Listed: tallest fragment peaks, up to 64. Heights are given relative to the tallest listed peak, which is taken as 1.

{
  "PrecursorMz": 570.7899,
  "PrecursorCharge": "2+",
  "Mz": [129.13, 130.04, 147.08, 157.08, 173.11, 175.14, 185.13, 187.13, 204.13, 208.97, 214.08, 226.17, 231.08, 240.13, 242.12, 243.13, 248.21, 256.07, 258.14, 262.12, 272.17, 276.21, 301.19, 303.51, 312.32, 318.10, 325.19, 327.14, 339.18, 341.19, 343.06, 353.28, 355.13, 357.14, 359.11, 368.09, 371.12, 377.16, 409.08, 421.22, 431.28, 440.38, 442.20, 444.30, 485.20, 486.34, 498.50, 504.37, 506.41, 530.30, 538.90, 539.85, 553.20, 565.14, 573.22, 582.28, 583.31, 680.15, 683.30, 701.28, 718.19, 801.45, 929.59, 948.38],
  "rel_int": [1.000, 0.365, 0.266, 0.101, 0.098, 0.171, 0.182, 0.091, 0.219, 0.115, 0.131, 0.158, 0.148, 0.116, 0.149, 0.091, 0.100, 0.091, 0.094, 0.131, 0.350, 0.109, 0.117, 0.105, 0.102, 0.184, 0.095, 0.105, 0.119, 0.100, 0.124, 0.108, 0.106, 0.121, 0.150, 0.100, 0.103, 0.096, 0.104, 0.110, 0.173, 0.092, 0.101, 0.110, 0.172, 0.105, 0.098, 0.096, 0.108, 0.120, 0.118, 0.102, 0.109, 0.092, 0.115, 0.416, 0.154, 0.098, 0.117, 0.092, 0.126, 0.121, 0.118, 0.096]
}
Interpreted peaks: 147.08 [y1], 204.13 [y2], 318.10 [y3], 431.28 [y4], 276.21 [b2], 129.13 [y1-H2O], 187.13 [y2-NH3], 701.28 [y7-NH3], 258.14 [b2-H2O], 248.21 [a2]
Call: KFM[+15.9949]GTELNGK
Probability correct: 99%
Modified residues: oxidation on M3
Elemental formula: C49H81N13O16S
Monoisotopic mass: 1139.5645 Da
Intensity explained: 25%
Bond coverage: 5 of 9
Protein: D-3-phosphoglycerate dehydrogenase (Phgdh, Q61753)
Taxon: Mus musculus
Observed mass: 1139.565 Da

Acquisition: Sample source (organism): Mus musculus. Recorded for this sample: material: spinal cord lysate; extract: SDS-PAGE gel slice, in-gel trypsin digest. The spectra were recorded on Orbitrap Fusion Lumos. MS2 resolution: low (0.5 m/z tolerance).